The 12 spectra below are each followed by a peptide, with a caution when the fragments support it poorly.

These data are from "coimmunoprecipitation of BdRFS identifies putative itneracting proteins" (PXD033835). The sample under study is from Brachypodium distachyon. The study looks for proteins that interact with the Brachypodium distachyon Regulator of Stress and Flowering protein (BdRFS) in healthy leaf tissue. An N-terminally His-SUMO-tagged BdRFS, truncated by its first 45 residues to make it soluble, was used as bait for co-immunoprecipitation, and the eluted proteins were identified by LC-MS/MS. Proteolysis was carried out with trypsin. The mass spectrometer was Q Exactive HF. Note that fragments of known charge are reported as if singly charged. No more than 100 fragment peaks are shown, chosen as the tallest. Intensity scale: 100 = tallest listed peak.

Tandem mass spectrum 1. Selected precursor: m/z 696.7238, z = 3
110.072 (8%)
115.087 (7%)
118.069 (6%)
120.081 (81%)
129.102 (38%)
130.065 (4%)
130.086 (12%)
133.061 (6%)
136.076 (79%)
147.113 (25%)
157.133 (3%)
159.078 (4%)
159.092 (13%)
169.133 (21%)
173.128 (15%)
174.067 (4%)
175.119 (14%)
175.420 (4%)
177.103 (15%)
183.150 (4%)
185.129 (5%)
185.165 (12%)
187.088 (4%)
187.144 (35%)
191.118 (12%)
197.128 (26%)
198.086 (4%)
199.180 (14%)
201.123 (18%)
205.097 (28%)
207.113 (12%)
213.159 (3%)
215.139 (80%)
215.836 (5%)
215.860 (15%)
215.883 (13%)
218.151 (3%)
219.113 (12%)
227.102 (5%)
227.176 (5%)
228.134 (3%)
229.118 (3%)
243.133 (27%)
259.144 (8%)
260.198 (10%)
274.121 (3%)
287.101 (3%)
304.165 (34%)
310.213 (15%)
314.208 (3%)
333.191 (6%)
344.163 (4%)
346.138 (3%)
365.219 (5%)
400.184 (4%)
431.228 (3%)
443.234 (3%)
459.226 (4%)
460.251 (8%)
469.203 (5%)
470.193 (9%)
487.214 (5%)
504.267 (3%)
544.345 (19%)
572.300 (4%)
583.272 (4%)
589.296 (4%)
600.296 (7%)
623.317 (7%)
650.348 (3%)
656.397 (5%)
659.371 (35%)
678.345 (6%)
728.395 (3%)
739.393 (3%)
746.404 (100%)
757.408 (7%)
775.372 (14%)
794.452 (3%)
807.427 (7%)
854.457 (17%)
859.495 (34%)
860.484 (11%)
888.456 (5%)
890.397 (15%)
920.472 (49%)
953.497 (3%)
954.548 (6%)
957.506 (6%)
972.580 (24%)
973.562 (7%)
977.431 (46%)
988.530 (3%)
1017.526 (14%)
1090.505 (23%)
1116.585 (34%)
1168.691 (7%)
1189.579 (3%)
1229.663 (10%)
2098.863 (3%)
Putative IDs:
1. IEGDKTLYPVLLSN[+0.9840]GNLIK, high
Modified residues: deamidation on N14; Bond coverage: 12 of 18
Marked peaks: 746.404 y7+; 215.139 a2+; 136.076 Imm-Y; 920.472 b8+; 129.102 y1-H2O+; 659.371 y6+; 187.144 y3++; 859.495 y8+; 1116.585 b10+; 243.133 b2+; 197.128 int. PV; 147.113 y1+; 972.580 y9+; 169.133 int. PV-CO; 544.345 y5+; 201.123 int. LS; 310.213 int. PVL; 173.128 int. LS-CO; 1017.526 b9+; 199.180 int. LL-CO; 185.165 int. VL-CO; 130.086 y1-NH3+; 260.198 y2+; 1229.663 b11+; 757.408 b7+; 1168.691 y11+; 227.176 int. LL; 400.184 int. N[+0.9840]GNL; 728.395 y7-H2O+; 228.134 int. NL; 287.101 int. N[+0.9840]GN; 213.159 int. VL; 739.393 b7-H2O+; 314.208 int. LLS

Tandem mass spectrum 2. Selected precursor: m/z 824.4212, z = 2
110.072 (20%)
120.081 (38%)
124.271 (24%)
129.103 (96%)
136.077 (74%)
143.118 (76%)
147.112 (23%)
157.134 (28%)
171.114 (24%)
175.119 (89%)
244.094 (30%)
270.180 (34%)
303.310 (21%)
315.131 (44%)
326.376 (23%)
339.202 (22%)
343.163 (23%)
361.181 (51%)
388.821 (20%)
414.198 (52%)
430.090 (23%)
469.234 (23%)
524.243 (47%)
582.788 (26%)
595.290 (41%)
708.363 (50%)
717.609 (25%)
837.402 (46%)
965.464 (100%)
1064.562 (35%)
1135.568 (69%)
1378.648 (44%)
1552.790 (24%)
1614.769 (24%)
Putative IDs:
1. GIVNEAVQQ[+0.9840]IAYADR, fairly high
Modified residues: deamidation on Q9; Bond coverage: 10 of 14
Marked peaks: 965.464 y8+; 175.119 y1+; 143.118 a2+; 136.077 Imm-Y; 1135.568 y10+; 414.198 int. VNEA; 361.181 y3+; 708.363 y6+; 524.243 y4+; 837.402 y7+; 1378.648 y12+; 315.131 int. NEA; 595.290 y5+; 270.180 b3+; 244.094 int. NE; 171.114 b2+

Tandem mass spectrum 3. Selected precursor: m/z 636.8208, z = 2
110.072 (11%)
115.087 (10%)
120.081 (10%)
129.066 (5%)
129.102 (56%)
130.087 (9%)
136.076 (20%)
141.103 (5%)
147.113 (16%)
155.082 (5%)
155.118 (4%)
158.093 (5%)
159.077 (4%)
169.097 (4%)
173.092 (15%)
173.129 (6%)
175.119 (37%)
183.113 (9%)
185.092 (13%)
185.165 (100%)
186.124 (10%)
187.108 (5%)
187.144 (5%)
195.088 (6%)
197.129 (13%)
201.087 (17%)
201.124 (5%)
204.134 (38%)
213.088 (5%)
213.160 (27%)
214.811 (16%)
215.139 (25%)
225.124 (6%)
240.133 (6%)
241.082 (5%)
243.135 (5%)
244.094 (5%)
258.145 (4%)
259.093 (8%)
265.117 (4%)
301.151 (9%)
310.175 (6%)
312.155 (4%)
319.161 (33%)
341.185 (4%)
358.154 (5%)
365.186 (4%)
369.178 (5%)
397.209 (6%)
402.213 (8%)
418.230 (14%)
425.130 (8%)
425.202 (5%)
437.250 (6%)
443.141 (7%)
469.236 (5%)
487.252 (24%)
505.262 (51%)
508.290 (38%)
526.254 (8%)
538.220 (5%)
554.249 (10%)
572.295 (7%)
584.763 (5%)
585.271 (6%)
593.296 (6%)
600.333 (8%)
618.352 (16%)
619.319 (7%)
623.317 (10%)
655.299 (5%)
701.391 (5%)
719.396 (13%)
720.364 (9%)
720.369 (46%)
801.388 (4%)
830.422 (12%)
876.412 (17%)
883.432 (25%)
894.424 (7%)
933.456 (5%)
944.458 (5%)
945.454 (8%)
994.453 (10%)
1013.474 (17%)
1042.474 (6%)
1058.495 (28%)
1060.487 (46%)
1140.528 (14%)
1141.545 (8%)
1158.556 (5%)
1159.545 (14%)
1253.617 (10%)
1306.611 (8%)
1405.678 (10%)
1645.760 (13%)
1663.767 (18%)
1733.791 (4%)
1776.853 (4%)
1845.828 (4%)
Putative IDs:
1. IVDN[-17.0265]ETISVDGK, medium
Marked peaks: 185.165 a2+; 129.102 y1-H2O+; 505.262 y5+; 1060.487 y10+; 204.134 y2+; 319.161 y3+; 213.160 b2+; 487.252 y5-H2O+; 147.113 y1+; 618.352 y6+; 1159.545 y11+; 418.230 y4+; 719.396 y7+; 830.422 y8-H2O+; 554.249 b5+; 186.124 y2-H2O+; 301.151 y3-H2O+; 130.087 y1-NH3+; 526.254 a5+; 945.454 y9+; 600.333 y6-H2O+; 1141.545 y11-H2O+; 443.141 int. DN[-17.0265]ET; 397.209 a4+; 310.175 b3-H2O+; 1042.474 y10-H2O+; 655.299 b6+; 701.391 y7-H2O+; 187.108 y2-NH3+; 425.202 b4+

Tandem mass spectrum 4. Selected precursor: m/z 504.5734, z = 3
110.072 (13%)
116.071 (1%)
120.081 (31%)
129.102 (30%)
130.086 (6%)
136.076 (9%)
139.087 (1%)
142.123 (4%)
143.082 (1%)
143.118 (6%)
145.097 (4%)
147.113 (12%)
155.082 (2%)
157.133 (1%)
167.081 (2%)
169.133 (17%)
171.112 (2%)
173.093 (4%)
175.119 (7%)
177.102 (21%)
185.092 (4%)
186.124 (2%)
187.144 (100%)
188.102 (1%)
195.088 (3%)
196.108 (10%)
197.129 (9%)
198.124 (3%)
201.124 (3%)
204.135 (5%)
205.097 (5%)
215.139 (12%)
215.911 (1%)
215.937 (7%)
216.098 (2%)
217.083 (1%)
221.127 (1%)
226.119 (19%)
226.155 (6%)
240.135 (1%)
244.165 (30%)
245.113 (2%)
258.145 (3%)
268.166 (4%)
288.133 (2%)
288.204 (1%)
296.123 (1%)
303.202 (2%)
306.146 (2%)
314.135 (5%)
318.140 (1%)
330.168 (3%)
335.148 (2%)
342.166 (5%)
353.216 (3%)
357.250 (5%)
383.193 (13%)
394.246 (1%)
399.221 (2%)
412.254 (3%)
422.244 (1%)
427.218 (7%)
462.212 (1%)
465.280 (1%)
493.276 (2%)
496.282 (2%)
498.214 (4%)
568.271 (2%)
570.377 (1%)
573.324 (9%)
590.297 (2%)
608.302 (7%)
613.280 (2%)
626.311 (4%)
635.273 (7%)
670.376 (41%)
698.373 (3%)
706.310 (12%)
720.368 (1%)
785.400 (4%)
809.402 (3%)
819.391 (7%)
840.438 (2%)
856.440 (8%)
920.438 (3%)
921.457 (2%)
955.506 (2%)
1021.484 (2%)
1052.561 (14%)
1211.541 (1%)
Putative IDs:
1. GFTANTTLAHYC[+57.0215]R, high
Modified residues: carbamidomethylation on C12; Bond coverage: 11 of 12
Marked peaks: 120.081 Imm-F; 177.102 a2+; 110.072 Imm-H; 706.310 y5+; 136.076 Imm-Y; 175.119 y1+; 635.273 y4+; 819.391 y6+; 205.097 b2+; 498.214 y3+; 920.438 y7+; 288.133 b3-H2O+; 1021.484 y8+; 568.271 y9++; 335.148 y2+; 306.146 b3+; 318.140 y4++

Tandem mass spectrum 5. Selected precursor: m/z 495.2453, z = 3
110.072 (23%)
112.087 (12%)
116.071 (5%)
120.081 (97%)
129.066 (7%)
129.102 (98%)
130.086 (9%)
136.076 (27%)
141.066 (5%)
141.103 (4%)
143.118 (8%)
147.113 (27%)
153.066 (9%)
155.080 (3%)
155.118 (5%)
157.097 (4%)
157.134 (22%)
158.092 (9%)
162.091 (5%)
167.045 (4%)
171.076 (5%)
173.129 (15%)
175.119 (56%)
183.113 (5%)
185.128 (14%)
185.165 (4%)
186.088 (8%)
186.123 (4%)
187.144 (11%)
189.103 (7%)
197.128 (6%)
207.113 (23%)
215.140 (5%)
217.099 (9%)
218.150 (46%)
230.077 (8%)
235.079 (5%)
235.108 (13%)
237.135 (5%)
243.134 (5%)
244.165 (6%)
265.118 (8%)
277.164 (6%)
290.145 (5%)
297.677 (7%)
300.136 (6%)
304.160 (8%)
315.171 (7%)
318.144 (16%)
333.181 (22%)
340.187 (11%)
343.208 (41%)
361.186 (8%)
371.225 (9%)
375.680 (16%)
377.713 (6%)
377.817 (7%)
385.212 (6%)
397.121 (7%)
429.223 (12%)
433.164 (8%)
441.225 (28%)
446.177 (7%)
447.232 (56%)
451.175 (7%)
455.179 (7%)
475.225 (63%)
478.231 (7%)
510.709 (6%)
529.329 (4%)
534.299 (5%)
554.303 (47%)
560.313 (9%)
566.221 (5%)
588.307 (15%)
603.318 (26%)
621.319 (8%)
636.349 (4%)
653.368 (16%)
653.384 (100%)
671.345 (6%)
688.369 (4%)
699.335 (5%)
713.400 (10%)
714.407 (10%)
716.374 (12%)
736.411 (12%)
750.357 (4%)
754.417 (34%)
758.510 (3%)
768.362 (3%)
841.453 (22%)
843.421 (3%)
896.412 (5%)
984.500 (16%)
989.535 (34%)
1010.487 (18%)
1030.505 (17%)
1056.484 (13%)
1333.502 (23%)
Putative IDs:
1. KIEYSM[+15.9949]QLNAS[+27.9949]R, fairly high
Modified residues: oxidation on M6 and formylation on S11; Bond coverage: 9 of 11
Marked peaks: 475.225 y4+; 175.119 y1+; 136.076 Imm-Y; 603.318 b5-H2O+; 375.680 b6-H2O++; 588.307 y5+; 112.087 Imm-R-NH3; 716.374 y6+; 371.225 b3+; 158.092 y1-NH3+; 361.186 y3+; 621.319 b5+; 896.412 b7+; 699.335 y6-NH3+; 290.145 y2+; 534.299 b4+; 750.357 b6-H2O+; 768.362 b6+

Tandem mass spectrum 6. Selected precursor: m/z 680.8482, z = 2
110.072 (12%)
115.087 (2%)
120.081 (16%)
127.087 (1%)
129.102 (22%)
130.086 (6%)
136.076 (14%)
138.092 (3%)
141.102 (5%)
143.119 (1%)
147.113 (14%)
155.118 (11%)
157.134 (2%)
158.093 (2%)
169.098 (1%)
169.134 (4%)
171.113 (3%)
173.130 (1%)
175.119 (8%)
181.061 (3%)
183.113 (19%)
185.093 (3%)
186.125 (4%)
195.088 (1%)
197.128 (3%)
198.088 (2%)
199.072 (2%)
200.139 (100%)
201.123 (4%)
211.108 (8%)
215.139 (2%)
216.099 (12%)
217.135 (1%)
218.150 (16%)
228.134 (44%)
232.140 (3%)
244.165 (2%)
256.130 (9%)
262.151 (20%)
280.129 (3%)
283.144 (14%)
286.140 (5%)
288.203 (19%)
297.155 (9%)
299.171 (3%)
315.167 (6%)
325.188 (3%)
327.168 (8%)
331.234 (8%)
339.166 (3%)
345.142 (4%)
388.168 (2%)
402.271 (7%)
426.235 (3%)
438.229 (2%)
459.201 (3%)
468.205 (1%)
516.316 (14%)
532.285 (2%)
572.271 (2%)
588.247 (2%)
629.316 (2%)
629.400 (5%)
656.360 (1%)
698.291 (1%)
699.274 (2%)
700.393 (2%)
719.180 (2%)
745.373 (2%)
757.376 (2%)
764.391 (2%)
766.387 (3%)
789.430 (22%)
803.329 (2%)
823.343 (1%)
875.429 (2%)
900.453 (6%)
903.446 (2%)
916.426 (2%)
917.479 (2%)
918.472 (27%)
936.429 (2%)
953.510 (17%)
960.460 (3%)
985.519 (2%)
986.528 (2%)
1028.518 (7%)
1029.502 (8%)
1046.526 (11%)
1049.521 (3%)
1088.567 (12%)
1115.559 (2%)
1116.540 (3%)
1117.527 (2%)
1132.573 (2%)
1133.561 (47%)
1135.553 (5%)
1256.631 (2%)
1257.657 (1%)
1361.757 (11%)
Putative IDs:
1. NLSQQ[+0.9840]C[+57.0215]LNALAK, high
Modified residues: deamidation on Q5 and carbamidomethylation on C6; Bond coverage: 10 of 11
Marked peaks: 200.139 a2+; 1133.561 y10+; 228.134 b2+; 918.472 y8+; 789.430 y7+; 129.102 y1-H2O+; 218.150 y2+; 147.113 y1+; 516.316 y5+; 216.099 int. SQ; 1046.526 y9+; 297.155 b3-H2O+; 1029.502 y9-NH3+; 211.108 b2-NH3+; 331.234 y3+; 402.271 y4+; 130.086 y1-NH3+; 315.167 b3+; 629.400 y6+; 201.123 y2-NH3+; 345.142 int. SQQ[+0.9840]; 1116.540 y10-NH3+; 459.201 int. C[+57.0215]LNA; 299.171 int. LNA; 198.088 int. SQ-H2O; 572.271 b5+; 388.168 int. C[+57.0215]LN; 1115.559 y10-H2O+

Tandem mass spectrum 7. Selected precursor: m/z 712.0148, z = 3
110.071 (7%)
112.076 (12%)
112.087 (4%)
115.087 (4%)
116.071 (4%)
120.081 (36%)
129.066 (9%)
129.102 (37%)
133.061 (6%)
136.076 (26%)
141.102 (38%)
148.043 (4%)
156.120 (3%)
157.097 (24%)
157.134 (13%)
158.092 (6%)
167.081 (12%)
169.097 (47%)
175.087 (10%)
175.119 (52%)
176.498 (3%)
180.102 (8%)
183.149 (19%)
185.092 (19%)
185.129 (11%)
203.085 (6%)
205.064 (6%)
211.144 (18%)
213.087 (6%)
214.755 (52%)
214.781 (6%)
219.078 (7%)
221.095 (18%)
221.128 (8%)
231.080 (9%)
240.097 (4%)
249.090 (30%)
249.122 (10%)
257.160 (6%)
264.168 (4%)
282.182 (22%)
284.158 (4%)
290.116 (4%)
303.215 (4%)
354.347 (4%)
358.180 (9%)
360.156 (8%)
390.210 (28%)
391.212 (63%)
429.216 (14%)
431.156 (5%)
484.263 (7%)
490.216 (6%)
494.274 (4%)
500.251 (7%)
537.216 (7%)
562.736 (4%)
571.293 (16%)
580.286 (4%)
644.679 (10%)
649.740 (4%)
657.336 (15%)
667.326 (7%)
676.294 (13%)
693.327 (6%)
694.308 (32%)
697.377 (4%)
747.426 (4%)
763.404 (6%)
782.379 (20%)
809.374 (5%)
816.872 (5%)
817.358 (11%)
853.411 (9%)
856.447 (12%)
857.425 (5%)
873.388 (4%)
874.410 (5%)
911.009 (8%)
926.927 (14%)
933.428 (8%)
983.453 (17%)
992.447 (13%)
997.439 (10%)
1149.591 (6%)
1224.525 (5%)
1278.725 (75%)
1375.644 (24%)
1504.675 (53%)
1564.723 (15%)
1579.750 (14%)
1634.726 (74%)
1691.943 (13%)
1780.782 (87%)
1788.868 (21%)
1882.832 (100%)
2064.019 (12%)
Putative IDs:
1. APLM[+15.9949]AAPDW[+31.9898]EEKEMALRK, very low
Marked peaks: 169.097 b2+; 141.102 a2+; 129.102 y1-H2O+; 694.308 b12++; 282.182 b3+; 1788.868 y15-CH4SO+; 782.379 y12++; 571.293 b6+; 429.216 b4+; 926.927 y15++; 853.411 y14++; 500.251 b5+; 667.326 y10-H2O++; 809.374 y13-NH3++; 264.168 b3-H2O+; 494.274 y8-NH3++; 747.426 y6+; 303.215 y2+; 112.087 Imm-R-NH3

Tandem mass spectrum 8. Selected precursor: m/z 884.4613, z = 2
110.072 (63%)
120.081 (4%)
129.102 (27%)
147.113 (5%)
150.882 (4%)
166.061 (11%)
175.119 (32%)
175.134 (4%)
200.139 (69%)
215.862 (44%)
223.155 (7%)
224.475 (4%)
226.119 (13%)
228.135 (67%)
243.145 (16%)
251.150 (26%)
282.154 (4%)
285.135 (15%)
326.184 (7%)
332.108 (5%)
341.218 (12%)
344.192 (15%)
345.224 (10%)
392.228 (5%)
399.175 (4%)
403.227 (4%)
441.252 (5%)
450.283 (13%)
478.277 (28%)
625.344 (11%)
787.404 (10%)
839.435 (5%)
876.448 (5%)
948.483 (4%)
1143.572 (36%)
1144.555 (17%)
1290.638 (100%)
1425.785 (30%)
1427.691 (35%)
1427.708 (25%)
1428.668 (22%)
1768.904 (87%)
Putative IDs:
1. NIIHFNT[+27.9949]LANQAVER, fairly high
Modified residues: formylation on T7; Bond coverage: 7 of 14
Marked peaks: 1290.638 y11+; 200.139 a2+; 228.135 b2+; 110.072 Imm-H; 1143.572 y10+; 175.119 y1+; 478.277 b4+; 251.150 int. IH; 1427.708 y12+; 285.135 int. HF; 450.283 a4+; 341.218 b3+; 625.344 b5+; 787.404 y7+; 223.155 int. IH-CO; 120.081 Imm-F; 403.227 y3+; 399.175 int. HFN

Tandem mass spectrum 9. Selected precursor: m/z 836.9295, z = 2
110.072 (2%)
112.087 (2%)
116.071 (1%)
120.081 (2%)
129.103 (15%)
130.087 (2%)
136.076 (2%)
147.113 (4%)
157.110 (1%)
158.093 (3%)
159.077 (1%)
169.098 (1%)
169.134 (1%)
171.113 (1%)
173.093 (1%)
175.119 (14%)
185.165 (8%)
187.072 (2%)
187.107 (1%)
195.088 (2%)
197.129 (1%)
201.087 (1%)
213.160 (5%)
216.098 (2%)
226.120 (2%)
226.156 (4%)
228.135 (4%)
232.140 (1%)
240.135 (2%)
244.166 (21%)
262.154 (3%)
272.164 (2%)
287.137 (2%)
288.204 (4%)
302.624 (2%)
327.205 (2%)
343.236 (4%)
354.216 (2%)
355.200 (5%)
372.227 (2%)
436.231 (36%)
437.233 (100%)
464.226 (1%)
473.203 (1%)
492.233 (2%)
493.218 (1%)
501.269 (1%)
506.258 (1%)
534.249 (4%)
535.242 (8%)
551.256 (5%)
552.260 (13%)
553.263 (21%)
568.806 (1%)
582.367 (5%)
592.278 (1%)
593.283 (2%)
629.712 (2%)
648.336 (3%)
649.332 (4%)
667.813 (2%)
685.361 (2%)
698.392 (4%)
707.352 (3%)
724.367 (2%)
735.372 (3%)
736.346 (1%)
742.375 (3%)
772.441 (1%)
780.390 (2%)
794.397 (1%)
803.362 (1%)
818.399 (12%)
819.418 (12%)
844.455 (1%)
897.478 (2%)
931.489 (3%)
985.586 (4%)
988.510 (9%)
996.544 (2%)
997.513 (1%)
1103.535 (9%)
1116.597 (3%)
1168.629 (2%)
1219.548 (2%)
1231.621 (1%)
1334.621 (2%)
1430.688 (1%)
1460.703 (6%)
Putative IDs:
1. LVNS[+27.9949]KDGPVSFEQPK, medium
2. LVNSK[+27.9949]DGPVSFEQPK, very low
Same sequence; the site is what is uncertain.
Marked peaks, taking the likeliest candidate: 244.166 y2+; 129.103 y1-H2O+; 1103.535 y10+; 988.510 y9+; 185.165 a2+; 1460.703 y13+; 355.200 y3-NH3+; 213.160 b2+; 226.156 y2-H2O+; 147.113 y1+; 735.372 y6+; 648.336 y5+; 742.375 b7+; 931.489 y8+; 354.216 y3-H2O+; 780.390 y14++; 372.227 y3+; 130.087 y1-NH3+; 327.205 b3+; 120.081 Imm-F; 724.367 b7-H2O+; 1231.621 y11+; 501.269 y4+; 473.203 int. NS[+27.9949]KD

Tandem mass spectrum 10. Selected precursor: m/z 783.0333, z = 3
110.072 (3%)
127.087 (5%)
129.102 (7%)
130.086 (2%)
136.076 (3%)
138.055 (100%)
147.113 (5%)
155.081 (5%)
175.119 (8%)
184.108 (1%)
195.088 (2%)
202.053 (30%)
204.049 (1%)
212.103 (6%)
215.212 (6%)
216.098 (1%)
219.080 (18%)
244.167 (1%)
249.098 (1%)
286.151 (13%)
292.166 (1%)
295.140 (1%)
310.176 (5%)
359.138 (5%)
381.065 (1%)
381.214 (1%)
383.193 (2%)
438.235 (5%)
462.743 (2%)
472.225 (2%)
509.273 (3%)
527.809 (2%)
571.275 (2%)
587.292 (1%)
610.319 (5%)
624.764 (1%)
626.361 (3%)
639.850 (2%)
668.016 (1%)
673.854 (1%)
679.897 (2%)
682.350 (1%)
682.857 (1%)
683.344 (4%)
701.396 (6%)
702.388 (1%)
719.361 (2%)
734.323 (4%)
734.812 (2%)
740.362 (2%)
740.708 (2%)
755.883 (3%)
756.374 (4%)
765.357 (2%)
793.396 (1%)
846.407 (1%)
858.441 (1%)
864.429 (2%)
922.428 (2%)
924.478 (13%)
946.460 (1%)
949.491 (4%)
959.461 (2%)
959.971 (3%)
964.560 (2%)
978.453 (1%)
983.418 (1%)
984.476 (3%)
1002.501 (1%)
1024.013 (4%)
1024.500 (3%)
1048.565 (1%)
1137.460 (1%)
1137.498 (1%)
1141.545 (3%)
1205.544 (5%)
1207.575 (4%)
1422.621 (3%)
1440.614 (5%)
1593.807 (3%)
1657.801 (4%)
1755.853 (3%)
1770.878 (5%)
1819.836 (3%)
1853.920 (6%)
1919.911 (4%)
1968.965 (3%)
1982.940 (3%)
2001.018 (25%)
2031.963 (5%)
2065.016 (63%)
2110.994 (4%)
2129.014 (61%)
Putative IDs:
1. AM[+15.9949]PNM[+31.9898]LMFRPADGKETAGAYK, low
2. AM[+15.9949]PNMLM[+31.9898]FRPADGKETAGAYK, low
Same sequence; the site is what is uncertain.
Marked peaks, taking the likeliest candidate: 2129.014 y19+; 219.080 b2+; 924.478 y9+; 129.102 y1-H2O+; 2031.963 y18+; 359.138 int. M[+15.9949]PN; 310.176 y2+; 438.235 y4+; 147.113 y1+; 155.081 b2-CH4SO+; 610.319 y6+; 2110.994 y19-H2O+; 959.971 y17++ 13C; 509.273 y5+; 136.076 Imm-Y; 755.883 y14++; 130.086 y1-NH3+; 959.461 y17++; 462.743 y9++; 381.214 y3+; 682.857 y13++ 13C; 292.166 y2-H2O+; 682.350 y13++

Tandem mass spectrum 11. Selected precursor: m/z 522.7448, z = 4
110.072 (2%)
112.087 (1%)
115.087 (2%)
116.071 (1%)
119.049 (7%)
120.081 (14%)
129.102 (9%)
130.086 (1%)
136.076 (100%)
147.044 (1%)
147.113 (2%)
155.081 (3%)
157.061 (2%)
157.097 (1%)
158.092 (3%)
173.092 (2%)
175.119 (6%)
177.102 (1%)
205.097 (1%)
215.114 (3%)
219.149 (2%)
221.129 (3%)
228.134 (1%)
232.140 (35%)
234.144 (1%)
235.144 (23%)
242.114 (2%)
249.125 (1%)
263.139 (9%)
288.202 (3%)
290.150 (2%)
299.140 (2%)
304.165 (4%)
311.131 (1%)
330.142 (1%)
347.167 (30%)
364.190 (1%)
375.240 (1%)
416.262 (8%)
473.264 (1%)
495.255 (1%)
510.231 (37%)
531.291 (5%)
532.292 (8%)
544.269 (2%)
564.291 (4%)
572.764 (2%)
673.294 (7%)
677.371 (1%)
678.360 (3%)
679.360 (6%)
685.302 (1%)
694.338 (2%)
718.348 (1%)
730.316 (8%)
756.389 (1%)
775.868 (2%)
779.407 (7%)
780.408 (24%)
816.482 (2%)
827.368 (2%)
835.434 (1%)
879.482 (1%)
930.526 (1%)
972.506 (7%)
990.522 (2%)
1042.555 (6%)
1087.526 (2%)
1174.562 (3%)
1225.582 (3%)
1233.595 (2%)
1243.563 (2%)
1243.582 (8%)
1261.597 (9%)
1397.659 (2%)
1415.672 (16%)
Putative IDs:
1. VGFVFREHN[+0.9840]SSPGYYDGR, high
Modified residues: deamidation on N9; Bond coverage: 12 of 17
Marked peaks: 136.076 Imm-Y; 510.231 y4+; 232.140 y2+; 347.167 y3+; 1415.672 b13+; 120.081 Imm-F; 129.102 a2+; 1261.597 b11+; 730.316 y6+; 532.292 b5-H2O+; 1243.582 b11-H2O+; 972.506 b8+; 673.294 y5+; 175.119 y1+; 304.165 b3+; 158.092 y1-NH3+; 1174.562 b10+; 155.081 int. PG; 215.114 y2-NH3+; 827.368 y7+; 1397.659 b13-H2O+; 1233.595 a11+; 110.072 Imm-H; 1087.526 b9+; 242.114 int. SPG; 544.269 b9++; 330.142 y3-NH3+; 205.097 int. GF; 177.102 int. GF-CO; 112.087 Imm-R-NH3; 157.097 b2+

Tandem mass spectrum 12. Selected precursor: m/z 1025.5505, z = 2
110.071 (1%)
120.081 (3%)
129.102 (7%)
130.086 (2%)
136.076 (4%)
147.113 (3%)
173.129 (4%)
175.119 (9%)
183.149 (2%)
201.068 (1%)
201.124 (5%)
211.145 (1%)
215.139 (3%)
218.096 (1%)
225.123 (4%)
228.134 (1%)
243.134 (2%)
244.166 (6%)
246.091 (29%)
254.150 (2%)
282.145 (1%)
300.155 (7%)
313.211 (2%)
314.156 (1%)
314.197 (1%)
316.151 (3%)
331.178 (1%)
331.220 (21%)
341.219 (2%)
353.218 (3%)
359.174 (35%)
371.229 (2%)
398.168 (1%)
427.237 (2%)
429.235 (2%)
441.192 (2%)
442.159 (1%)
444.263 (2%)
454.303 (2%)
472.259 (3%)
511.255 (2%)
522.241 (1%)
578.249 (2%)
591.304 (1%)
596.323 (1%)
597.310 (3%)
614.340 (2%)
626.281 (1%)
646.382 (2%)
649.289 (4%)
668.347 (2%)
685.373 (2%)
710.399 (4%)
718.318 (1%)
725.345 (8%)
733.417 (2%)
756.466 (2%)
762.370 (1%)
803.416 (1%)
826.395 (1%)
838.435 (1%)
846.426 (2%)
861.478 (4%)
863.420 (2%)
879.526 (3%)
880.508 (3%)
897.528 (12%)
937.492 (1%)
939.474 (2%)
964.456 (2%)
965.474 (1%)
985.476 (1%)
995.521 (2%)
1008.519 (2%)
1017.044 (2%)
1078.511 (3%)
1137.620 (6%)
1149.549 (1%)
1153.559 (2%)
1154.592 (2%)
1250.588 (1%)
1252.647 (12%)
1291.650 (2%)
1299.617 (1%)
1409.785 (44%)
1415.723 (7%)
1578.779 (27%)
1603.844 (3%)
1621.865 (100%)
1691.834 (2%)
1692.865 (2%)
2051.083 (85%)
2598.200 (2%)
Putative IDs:
1. SLIDPDGGALVDLVAPADRR, high
Modified residues: none; Bond coverage: 10 of 19
Marked peaks: 1621.865 y16+; 1409.785 y14+; 331.220 y2+; 897.528 y8+; 175.119 y1+; 201.124 b2+; 173.129 a2+; 1603.844 y16-H2O+; 597.310 y5-NH3+; 880.508 y8-NH3+; 1017.044 prec-NH3++; 313.211 y2-H2O+; 511.255 int. PDGGAL; 995.521 y9-NH3+; 939.474 b10+; 341.219 int. GALV; 685.373 y6+; 614.340 y5+; 429.235 b4+; 668.347 y6-NH3+; 826.395 b9+; 314.197 y2-NH3+; 398.168 int. PDGGA; 596.323 y5-H2O+